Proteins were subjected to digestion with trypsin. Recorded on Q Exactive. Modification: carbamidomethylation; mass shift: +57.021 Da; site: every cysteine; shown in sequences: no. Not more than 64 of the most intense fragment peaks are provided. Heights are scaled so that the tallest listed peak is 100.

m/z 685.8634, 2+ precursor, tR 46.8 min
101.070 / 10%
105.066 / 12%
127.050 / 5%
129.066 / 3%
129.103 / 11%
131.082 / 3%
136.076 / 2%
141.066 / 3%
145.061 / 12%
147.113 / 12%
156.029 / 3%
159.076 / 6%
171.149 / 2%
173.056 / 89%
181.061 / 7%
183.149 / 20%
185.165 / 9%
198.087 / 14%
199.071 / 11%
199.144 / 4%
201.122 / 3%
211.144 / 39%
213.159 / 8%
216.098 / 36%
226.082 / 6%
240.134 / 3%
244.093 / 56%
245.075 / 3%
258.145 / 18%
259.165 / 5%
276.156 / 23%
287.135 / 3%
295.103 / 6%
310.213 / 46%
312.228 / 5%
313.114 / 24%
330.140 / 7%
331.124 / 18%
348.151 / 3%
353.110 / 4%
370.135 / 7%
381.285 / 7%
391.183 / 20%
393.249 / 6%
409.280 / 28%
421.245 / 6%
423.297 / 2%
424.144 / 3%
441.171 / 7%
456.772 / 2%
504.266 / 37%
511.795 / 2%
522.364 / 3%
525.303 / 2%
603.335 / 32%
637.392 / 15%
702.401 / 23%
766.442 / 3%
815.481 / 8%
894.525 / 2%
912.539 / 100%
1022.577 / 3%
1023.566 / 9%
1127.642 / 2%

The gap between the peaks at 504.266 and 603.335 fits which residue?
Delta = 99.069; match: valine (V) (residue mass 99.068).

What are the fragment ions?
912.539 [y8], 173.056 [b2], 244.093 [b3], 310.213 [internal-PLV], 211.144 [internal-PL], 504.266 [y4], 216.098 [a3], 603.335 [y5], 409.280 [internal-PLVV], 313.114 [b4-H2O], 276.156 [y2], 702.401 [y6], 391.183 [y3], 183.149 [internal-PL-CO], 258.145 [y2-H2O], 331.124 [b4], 637.392 [internal-PLVVLD], 147.113 [y1], 145.061 [a2], 129.103 [y1-H2O], 101.070 [Q immonium], 1023.566 [y9-NH3], 185.165 [internal-LV-CO], 815.481 [y7], 213.159 [internal-LV], 441.171 [b5-H2O], 226.082 [b3-H2O], 159.076 [internal-AS], 312.228 [internal-LVV], 199.144 [internal-VV], 245.075 [internal-DE], 522.364 [internal-PLVVL], 1022.577 [y9-H2O], 129.066 [internal-GA], 131.082 [internal-AS-CO], 141.066 [internal-AS-H2O], 287.135 [internal-ASQ], 511.795 [y9-H2O 2+], 171.149 [internal-VV-CO], 1127.642 [y10], 894.525 [y8-H2O], 456.772 [y8 2+]

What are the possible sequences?
DGASQPLVVLDEK, near certain